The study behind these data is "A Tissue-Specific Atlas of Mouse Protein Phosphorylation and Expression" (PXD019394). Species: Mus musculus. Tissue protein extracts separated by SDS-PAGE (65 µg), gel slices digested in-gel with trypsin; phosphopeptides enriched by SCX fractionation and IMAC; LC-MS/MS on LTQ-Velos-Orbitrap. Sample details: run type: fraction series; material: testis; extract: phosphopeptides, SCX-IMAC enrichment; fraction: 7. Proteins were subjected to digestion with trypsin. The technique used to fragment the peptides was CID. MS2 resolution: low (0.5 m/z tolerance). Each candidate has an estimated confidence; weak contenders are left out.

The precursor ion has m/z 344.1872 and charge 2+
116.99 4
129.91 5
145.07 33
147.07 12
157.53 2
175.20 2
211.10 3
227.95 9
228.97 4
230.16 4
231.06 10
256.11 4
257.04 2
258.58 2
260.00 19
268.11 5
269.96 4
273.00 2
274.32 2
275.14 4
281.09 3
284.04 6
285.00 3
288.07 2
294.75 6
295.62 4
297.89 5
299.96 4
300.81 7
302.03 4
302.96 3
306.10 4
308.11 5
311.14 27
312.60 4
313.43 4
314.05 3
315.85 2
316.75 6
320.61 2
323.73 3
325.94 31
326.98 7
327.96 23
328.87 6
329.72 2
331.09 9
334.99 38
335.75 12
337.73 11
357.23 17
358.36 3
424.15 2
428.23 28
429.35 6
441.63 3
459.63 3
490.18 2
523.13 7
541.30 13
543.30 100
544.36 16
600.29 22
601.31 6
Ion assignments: 147.07 (y1 +K), 357.23 (y3 +PL), 428.23 (y4 +A), 543.30 (y5 +D), 600.29 (y6 +G), 145.07 (b2 +SG), 260.00 (b3 +D), 331.09 (b4 +A), 541.30 (b6 +PL), 523.13 (b6-H2O), 116.99 (a2), 334.99 (precursor-H2O²⁺), 358.36 (y3 isotope), 429.35 (y4 isotope), 544.36 (y5 isotope), 601.31 (y6 isotope)
Peptide call: SGDAPLK [high]
Modifications: none | Precursor error: -0.1 ppm | Explained intensity: 55% | Bonds covered: 5 of 6 | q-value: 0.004 | From protein: Calmegin (Clgn, P52194) | Protein positions: 595-601 | Observed mass: 686.360 Da | Cleavage: one end was not made by the enzyme